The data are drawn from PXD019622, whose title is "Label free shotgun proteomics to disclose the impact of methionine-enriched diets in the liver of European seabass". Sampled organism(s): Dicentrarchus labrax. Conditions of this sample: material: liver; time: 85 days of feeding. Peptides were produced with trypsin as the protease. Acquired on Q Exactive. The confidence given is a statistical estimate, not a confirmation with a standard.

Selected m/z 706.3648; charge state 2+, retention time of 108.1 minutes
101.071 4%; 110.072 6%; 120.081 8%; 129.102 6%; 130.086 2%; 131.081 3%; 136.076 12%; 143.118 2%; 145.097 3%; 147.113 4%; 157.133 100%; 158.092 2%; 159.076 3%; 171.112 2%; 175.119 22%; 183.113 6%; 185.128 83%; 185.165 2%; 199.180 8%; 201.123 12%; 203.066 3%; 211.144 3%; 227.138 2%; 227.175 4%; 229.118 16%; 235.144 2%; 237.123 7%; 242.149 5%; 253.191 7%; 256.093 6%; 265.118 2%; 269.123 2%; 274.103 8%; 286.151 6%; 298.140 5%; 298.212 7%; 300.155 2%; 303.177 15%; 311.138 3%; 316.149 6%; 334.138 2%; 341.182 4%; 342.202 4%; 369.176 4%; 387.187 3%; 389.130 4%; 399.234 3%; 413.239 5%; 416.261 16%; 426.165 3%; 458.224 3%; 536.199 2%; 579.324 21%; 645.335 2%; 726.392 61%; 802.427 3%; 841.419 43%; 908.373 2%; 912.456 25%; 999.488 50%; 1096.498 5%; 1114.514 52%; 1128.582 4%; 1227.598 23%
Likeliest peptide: ALLDSADFYIQR
Confidence: 0.99
Modified residues: none
Chemical formula: C64H98N16O20
Theoretical neutral mass: 1410.7143 Da
Error: +0.5 ppm
Bonds covered: 10 of 11
Organism: Dicentrarchus labrax
Residues whose order the peaks leave open: A1-L2
Fragment annotation:
101.071 imm Q
120.081 imm F
131.081 int SA-CO
136.076 imm Y
157.133 a_2
158.092 y_1-NH3
159.076 int SA
175.119 y_1
185.128 b_2
199.180 int LL-CO
201.123 int LD-CO
203.066 int DS
227.175 int LL
229.118 int LD
242.149 int IQ
256.093 int DSA-H2O
274.103 int DSA
286.151 y_2-NH3
298.140 int LDS-H2O
298.212 b_3
303.177 y_2
311.138 int FY
316.149 int LDS
334.138 int ADF
342.202 int LLD
387.187 int LDSA
389.130 int DSAD
399.234 y_3-NH3
413.239 b_4
416.261 y_3
426.165 int DFY
579.324 y_4
726.392 y_5
841.419 y_6
912.456 y_7
999.488 y_8
1096.498 y_9-H2O
1114.514 y_9
1227.598 y_10